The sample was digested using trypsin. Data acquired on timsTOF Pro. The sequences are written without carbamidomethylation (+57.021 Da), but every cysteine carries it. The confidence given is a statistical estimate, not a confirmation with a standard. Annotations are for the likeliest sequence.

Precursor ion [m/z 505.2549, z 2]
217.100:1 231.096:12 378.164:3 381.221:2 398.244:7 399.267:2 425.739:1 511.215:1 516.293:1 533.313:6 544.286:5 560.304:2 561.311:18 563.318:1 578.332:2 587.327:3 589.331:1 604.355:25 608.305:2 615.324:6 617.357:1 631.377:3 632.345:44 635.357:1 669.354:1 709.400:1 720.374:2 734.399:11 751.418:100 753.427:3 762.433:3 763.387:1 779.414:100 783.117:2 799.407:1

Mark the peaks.
231.10 y2, 378.16 y3, 381.22 b3-17, 398.24 b3, 533.31 a4, 544.29 b4-17, 561.31 b4, 604.36 a5, 615.32 b5-17, 632.35 b5, 751.42 a6, 779.41 b6

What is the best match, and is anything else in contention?
1) RIQYAFPD | probable